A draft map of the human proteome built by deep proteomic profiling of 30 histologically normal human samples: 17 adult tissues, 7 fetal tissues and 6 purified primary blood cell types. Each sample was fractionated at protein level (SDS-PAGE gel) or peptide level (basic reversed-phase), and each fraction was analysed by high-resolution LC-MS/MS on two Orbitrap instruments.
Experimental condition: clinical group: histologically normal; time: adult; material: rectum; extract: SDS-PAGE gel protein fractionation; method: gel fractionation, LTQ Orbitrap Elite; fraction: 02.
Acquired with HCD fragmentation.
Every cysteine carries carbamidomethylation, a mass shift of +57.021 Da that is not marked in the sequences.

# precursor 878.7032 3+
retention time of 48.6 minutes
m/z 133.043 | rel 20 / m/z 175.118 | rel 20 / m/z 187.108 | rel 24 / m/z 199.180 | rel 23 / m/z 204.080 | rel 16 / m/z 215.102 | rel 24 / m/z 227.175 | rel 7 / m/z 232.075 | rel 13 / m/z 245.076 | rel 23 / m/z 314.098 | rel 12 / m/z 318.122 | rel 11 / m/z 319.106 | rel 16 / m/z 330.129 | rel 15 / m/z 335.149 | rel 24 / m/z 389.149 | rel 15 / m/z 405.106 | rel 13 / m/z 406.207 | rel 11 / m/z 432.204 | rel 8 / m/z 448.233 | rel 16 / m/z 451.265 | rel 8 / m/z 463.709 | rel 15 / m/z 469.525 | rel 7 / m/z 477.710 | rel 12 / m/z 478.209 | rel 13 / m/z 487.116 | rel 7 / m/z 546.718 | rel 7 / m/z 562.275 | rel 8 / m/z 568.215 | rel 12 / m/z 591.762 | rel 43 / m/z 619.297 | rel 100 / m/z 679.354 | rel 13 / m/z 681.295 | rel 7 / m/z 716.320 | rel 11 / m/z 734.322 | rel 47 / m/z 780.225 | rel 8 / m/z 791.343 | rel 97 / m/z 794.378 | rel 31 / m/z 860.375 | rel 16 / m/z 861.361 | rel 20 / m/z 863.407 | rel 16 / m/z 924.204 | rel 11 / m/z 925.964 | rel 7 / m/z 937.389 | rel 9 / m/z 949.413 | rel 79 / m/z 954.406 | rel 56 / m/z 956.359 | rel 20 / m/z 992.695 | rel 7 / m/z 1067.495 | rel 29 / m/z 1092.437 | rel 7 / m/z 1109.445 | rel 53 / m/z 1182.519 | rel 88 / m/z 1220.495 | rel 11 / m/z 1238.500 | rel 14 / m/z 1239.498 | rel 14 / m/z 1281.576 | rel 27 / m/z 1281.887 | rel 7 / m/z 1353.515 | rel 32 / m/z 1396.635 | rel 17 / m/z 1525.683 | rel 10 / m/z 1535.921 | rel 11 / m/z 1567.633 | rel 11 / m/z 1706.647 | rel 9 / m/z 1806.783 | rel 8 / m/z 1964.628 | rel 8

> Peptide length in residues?
23 amino acid residues.

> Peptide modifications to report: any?
Yes. Modification entry: deamidation on N18.

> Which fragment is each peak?
y1 +R	175.118
y2 +C	335.149
y3 +L	448.233
y4 +N	562.275
y5 +G	619.297
y6 +N[+0.9840]	734.322
y7 +G	791.343
y9 +AS	949.413
y10 +C	1109.445
y11 +E	1238.500
y12 +D	1353.515
y14 +DV	1567.633
y19++	1092.437
b2 +IL	227.175
b4 +SH	451.265
b6 +NN	679.354
b7 +D	794.378
b8 +C	954.406
b8++	477.710
b9 +I	1067.495
b10 +D	1182.519
b10++	591.762
b11 +V	1281.576
b12 +D	1396.635
y2-NH3	318.122
y8-H2O	860.375
y8-NH3	861.361
y10-NH3++	546.718
y11-H2O	1220.495
b8-NH3	937.389
a2	199.180
DV-CO internal	187.108
CA-CO internal	204.080
DV internal	215.102
CA internal	232.075
DE internal	245.076
CAS internal	319.106
DVD internal	330.129
DCI internal	389.149
DEC internal	405.106
immonium C(cam)	133.043
b8++ 13C	478.209
y11 13C	1239.498

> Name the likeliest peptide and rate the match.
{"ILSHNNDCIDVDECASGN[+0.9840]GNLCR": 0.99}

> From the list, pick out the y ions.
y1, y2, y3, y4, y5, y6, y7, y9, y10, y11, y12, y14 and y19.

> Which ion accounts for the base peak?
The ion y5 accounts for m/z 619.297: the last 5 residues (GNLCR), charge 1+.

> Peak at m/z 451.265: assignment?
m/z 451.265 is b4: the first 4 residues (ILSH), charge 1+.